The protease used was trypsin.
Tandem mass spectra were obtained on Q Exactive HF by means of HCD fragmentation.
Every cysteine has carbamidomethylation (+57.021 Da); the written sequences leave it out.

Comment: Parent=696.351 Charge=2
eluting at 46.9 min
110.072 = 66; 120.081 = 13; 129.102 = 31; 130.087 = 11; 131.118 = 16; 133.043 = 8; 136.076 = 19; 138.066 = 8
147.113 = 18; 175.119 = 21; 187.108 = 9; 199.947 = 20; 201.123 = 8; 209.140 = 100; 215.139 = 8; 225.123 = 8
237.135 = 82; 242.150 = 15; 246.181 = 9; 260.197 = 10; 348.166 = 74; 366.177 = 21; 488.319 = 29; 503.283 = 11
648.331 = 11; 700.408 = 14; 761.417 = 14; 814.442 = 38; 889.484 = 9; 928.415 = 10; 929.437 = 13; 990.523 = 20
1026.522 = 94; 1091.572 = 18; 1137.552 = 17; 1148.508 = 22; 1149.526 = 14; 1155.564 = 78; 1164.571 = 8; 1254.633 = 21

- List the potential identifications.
  HVEPDNPDILSR - near certain

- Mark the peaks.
  110.072 immonium H, 175.119 y1, 201.123 internal LS, 209.140 a2, 237.135 b2, 348.166 b3-H2O, 366.177 b3, 488.319 y4, 814.442 y7, 1026.522 y9, 1137.552 y10-H2O, 1155.564 y10, 1254.633 y11

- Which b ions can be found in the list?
  b2 and b3.

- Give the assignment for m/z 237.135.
  m/z 237.135 is labelled b2, which refers to the first 2 residues (HV), charge 1+.